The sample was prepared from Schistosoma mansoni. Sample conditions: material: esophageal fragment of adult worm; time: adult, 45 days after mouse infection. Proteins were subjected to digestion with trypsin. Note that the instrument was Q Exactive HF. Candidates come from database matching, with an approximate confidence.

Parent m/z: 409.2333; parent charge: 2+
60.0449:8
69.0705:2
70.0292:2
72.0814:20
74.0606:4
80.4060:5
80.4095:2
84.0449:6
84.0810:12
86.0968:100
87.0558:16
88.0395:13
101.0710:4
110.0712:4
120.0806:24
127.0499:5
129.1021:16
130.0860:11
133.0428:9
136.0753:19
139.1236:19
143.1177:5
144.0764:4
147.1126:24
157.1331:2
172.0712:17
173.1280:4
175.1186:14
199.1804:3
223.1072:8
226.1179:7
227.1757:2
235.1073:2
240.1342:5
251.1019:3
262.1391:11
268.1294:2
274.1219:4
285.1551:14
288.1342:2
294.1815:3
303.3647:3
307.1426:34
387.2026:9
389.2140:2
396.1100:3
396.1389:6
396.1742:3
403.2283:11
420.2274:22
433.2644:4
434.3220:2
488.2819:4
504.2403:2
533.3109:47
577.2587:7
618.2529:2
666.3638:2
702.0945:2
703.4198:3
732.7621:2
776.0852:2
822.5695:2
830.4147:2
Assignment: NGILLC(cam)K (0.99)
Theoretical neutral mass: 816.4528 Da; Mass error: -0.9 ppm; Bond coverage: 6 of 6; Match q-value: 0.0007
Ion assignments:
84.0810 → immonium K-NH3
86.0968 → immonium L/I
87.0558 → a1
129.1021 → y1-H2O
130.0860 → y1-NH3
133.0428 → immonium C(cam)
144.0764 → a2
147.1126 → y1
172.0712 → b2
199.1804 → int. IL-CO
227.1757 → int. IL
268.1294 → b3-NH3
274.1219 → int. LC(cam)
285.1551 → b3
307.1426 → y2
387.2026 → int. LLC(cam)
420.2274 → y3
533.3109 → y4
703.4198 → y6